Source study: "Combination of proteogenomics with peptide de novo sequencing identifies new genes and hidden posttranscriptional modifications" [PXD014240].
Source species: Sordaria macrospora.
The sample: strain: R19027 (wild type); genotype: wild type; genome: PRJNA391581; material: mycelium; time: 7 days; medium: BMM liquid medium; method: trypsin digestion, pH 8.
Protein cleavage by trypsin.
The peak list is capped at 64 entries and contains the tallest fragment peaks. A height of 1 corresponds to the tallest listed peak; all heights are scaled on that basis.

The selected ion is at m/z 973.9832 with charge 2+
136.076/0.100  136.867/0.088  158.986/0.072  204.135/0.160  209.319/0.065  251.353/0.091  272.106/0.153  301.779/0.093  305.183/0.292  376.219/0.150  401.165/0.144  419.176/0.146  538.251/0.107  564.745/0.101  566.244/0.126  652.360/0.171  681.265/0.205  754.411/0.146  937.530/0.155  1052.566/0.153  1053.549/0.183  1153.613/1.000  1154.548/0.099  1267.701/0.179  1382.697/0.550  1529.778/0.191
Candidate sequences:
#1 C(pyrocam)KFFDLTDALTYLATGK [0.75]
#2 anything else [0.25]
Fragment matches:
Imm-Y 136.076
y2 204.135
b2 272.106
y3 305.183
y4 376.219
b3-H2O 401.165
b3 419.176
a4 538.251
b4 566.244
y6 652.360
b5 681.265
y9 937.530
y10 1052.566
y11 1153.613